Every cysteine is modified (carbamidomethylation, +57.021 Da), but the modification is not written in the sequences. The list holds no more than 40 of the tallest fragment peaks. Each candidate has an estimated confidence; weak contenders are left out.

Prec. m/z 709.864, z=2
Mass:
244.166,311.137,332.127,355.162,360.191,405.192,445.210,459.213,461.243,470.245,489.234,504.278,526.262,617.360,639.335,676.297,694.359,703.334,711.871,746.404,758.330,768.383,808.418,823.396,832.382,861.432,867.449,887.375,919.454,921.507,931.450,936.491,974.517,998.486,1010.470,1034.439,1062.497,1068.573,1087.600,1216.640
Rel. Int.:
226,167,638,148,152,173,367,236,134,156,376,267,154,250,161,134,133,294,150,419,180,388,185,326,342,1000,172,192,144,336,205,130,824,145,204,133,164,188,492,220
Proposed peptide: AMELIDELEVTR 0.99
Modified residues: none
Chemical formula: C60H103N15O22S
Theoretical neutral mass: 1417.7123 Da
Matched intensity: 42%
Cleavages seen: 7 of 11
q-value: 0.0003
Neutral mass: 1417.713 Da
Assigned peaks:
| m/z | ion |
|---|---|
| 504.278 | y4+ |
| 617.360 | y5+ +L |
| 746.404 | y6+ +E |
| 861.432 | y7+ +D |
| 974.517 | y8+ +I |
| 1087.600 | y9+ +L |
| 1216.640 | y10+ +E |
| 332.127 | b3+ +AME |
| 445.210 | b4+ +L |

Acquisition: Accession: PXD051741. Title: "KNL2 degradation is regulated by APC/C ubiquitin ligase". The sample analysed here came from Arabidopsis thaliana. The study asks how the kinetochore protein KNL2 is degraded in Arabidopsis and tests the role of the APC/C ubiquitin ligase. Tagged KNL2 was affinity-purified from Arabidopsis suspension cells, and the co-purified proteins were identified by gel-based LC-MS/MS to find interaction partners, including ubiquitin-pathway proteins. Recorded for this sample: extract: IgG bead affinity purification, in-gel tryptic digest. Peptides were produced with trypsin as the protease. The instrument used was maXis.